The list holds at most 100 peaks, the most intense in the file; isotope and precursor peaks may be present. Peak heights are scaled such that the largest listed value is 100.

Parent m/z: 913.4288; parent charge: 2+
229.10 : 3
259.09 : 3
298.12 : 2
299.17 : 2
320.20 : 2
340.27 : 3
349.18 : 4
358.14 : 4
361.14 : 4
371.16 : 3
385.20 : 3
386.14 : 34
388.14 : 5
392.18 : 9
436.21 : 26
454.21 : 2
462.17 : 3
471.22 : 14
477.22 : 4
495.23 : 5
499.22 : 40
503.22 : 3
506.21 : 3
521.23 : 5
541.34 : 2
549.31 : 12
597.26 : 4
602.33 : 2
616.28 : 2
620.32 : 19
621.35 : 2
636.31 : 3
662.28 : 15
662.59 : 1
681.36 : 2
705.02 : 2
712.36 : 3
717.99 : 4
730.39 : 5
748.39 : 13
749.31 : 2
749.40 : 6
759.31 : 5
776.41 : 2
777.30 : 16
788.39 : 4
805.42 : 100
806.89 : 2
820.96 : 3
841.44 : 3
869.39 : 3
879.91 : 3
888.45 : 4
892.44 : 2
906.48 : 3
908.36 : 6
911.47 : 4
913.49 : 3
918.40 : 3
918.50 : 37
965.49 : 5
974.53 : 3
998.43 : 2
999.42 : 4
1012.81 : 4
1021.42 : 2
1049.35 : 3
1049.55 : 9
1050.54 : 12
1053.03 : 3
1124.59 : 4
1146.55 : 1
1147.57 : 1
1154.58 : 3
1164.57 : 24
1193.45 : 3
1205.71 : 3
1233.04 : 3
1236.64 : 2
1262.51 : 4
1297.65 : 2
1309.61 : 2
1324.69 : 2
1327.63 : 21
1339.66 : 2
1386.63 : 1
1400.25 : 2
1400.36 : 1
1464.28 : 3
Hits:
* C[+39.9949]LEIYDMIGQAISSSR	0.70
Peak identities: 229.10 (a2); 349.18 (y3); 358.14 (a3); 386.14 (b3); 392.18 (int(IYD)); 436.21 (y4); 471.22 (a4); 499.22 (b4); 521.23 (int(EIYD)); 549.31 (y5); 602.33 (y6-H2O); 620.32 (y6); 662.28 (b5); 712.36 (y13-NH3^2); 730.39 (y7-H2O); 748.39 (y7); 759.31 (b6-H2O); 777.30 (b6); 788.39 (y8-NH3); 805.42 (y8); 908.36 (b7); 918.50 (y9); 1021.42 (b8); 1049.55 (y10); 1146.55 (y11-H2O); 1164.57 (y11); 1309.61 (y12-H2O); 1327.63 (y12)

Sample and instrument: Organism: Mus musculus. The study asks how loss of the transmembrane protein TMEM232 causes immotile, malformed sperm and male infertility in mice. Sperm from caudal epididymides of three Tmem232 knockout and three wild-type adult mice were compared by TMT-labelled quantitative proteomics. Peptides were generated by digestion with trypsin. Mass spectrometer: timsTOF Pro. The peak lists were processed by MaxQuant, which moves fragments of known charge to their 1+ m/z.